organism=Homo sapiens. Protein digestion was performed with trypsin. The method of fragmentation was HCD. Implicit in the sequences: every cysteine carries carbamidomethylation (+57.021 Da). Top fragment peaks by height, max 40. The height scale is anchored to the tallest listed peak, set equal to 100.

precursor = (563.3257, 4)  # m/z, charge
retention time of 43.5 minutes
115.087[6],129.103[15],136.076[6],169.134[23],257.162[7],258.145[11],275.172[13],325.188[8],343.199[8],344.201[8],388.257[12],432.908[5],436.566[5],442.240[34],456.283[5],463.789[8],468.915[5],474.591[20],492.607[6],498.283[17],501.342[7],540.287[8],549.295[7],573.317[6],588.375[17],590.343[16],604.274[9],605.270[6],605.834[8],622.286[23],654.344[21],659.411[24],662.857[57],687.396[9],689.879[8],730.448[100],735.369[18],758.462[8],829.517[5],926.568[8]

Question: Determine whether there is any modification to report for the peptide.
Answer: None to report.

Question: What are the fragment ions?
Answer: 129.103 = y1-H2O, 136.076 = imm(Y), 257.162 = y2-H2O, 258.145 = y2-NH3, 275.172 = y2, 325.188 = internal INP, 343.199 = internal AASL, 388.257 = y3, 442.240 = b11+++, 463.789 = y9++, 474.591 = b12+++, 501.342 = y4, 540.287 = b9-H2O++, 549.295 = b9++, 588.375 = y5, 590.343 = internal PKHIN, 604.274 = b5-H2O, 605.834 = b10++, 622.286 = b5, 654.344 = b11-NH3++, 659.411 = y6, 662.857 = b11++, 687.396 = internal PKHINP, 730.448 = y7, 735.369 = b6, 758.462 = y14++, 829.517 = y8, 926.568 = y9

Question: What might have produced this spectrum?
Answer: KNEYSIPKHINPVAASLIQK
Estimated confidence: secure

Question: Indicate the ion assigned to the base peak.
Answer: mz=730.448; ion=y7; description=the last 7 residues (AASLIQK), charge 1+

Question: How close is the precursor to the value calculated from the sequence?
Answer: Calculation gives m/z 563.3206, hence an error of +9.1 ppm.

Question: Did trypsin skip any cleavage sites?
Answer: Uncut after K1 and K8; total 2.

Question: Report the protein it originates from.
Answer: Serine/threonine-protein kinase PLK1 (PLK1, P53350), residues 265 to 284.